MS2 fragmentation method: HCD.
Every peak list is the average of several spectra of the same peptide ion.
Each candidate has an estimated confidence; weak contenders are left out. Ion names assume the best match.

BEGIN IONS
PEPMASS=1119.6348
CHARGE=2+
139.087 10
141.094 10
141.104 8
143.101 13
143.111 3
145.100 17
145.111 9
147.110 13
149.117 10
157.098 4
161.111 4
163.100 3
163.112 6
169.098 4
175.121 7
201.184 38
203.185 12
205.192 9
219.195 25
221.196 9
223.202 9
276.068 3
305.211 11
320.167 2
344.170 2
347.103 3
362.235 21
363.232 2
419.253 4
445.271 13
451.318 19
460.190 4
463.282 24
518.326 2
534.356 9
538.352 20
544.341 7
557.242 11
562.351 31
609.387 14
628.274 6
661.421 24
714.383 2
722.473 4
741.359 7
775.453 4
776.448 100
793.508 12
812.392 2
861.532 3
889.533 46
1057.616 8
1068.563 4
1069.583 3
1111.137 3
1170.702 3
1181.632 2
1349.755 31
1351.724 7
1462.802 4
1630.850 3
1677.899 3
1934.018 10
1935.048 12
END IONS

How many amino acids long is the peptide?
16 amino acid residues.

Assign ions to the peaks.
451.318: y1 +K(itraq8), 538.352: y2 +S, 609.387: y3 +A, 722.473: y4 +L, 793.508: y5 +A, 1068.563: y7 +C(cam)D, 1349.755: y10 +PAL, 362.235: b1 +(itraq8)-G, 463.282: b2 +T, 562.351: b3 +V, 661.421: b4 +V, 776.448: b5 +D, 889.533: b6 +I, 1057.616: b8 +PA, 1170.702: b9 +L, 445.271: b2-18, 544.341: b3-18, 534.356: a3, 861.532: a6, 1111.137: parent-17^2+, 141.104: int. PA-28, 169.098: int. PA, 276.068: int. C(cam)D, 347.103: int. C(cam)DA, 460.190: int. ALC(cam)D, 557.242: int. PALC(cam)D, 628.274: int. PALC(cam)DA, 305.211: whole tag, 363.232: b1 iso1, 1069.583: y7 iso1

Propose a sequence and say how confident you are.
(itraq8)-GTVVDIPALC(cam)DALASK(itraq8) (99%)

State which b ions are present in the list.
b1, b2, b3, b4, b5, b6, b8 and b9.

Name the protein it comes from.
D-3-phosphoglycerate dehydrogenase (serA, P0A9T0), residues 241 to 256.

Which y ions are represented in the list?
y1, y2, y3, y4, y5, y7 and y10.